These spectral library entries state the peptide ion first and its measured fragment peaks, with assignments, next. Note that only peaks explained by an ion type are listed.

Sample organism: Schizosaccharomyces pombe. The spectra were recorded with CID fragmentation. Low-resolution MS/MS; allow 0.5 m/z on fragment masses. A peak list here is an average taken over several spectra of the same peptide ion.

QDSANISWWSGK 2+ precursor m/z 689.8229
[385.30,43] (b4-NH3)
[477.30,200] (y4)
[478.30,46] (y4 M+1)
[498.20,69] (b5-H2O)
[499.20,160] (b5-NH3)
[611.40,143] (b6-H2O)
[612.40,437] (b6-NH3)
[613.40,98] (b6-NH3 M+1)
[629.40,43] (b6)
[663.50,268] (y5)
[664.40,127] (y5 M+1)
[732.30,46] (y6-H2O)
[750.40,999] (y6)
[751.50,340] (y6 M+1)
[863.50,230] (y7)
[864.60,111] (y7 M+1)
[884.50,100] (b8-H2O)
[977.60,170] (y8)
[978.70,95] (y8 M+1)
[1048.60,59] (y9)
[1135.60,158] (y10)
[1136.60,85] (y10 M+1)
[1157.60,39] (b10-H2O)
Reliability: confident

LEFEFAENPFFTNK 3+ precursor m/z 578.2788
[362.30,220] (y3 or a3)
[377.30,831] (y6++)
[509.40,374] (y4)
[519.30,342] (b4)
[608.00,197] (y10++)
[656.30,374] (y5)
[737.10,635] (b12++)
[753.30,999] (y6)
[866.40,202] (b7)
[867.50,216] (y7)
[868.40,139] (y7 M+1)
[980.40,433] (b8)
Reliability: confident

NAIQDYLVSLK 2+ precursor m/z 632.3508
[299.30,329] (b3)
[347.30,233] (y3)
[446.40,74] (y4)
[539.90,263] (y9++)
[559.40,81] (y5)
[623.50,331] (precursor-H2O++)
[722.40,123] (y6)
[723.60,59] (y6 M+1)
[818.40,63] (b7)
[837.50,246] (y7)
[917.60,173] (b8)
[918.50,58] (b8 M+1)
[965.50,999] (y8)
[966.40,188] (y8 M+1)
[1078.50,360] (y9)
[1079.60,55] (y9 M+1)
Reliability: confident

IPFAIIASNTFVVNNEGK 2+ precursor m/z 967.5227
[429.40,281] (b4)
[542.40,441] (b5)
[544.30,239] (y5-NH3)
[561.30,693] (y5)
[627.30,127] (a6)
[643.40,192] (y6-NH3)
[655.50,384] (b6)
[660.40,999] (y6)
[726.60,361] (b7)
[759.40,594] (y7)
[906.40,559] (y8)
[907.50,231] (y8 M+1)
[909.50,203] (b9-H2O)
[927.50,200] (b9)
[958.70,235] (precursor-H2O++)
[1007.50,330] (y9)
[1010.50,204] (b10-H2O)
[1028.50,150] (b10)
[1103.60,233] (y10-H2O)
[1121.50,451] (y10)
[1175.60,246] (b11)
[1191.60,255] (y11-NH3)
[1208.50,959] (y11)
[1209.40,466] (y11 M+1)
[1256.80,382] (b12-H2O)
[1274.60,273] (b12)
[1279.50,992] (y12)
[1280.60,425] (y12 M+1)
[1373.90,396] (b13)
[1392.70,607] (y13)
[1393.60,371] (y13 M+1)
[1505.80,186] (y14)
[1730.80,158] (b16)
[1732.00,126] (b16 M+1)
Reliability: confident

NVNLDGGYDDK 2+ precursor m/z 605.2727
[186.20,99] (a2)
[197.20,22] (b2-NH3)
[214.10,100] (b2)
[262.20,37] (y2)
[377.20,39] (y3)
[413.30,24] (a4)
[441.20,114] (b4)
[442.10,31] (b4 M+1)
[498.70,34] (y9++)
[540.30,51] (y4)
[596.50,620] (precursor-H2O++)
[652.30,29] (b7-H2O)
[654.20,313] (y6)
[655.30,74] (y6 M+1)
[769.30,335] (y7)
[770.30,70] (y7 M+1)
[882.40,205] (y8)
[883.40,43] (y8 M+1)
[948.30,35] (b9)
[978.40,28] (y9-H2O)
[979.40,49] (y9-NH3)
[996.40,999] (y9)
[997.40,264] (y9 M+1)
Reliability: confident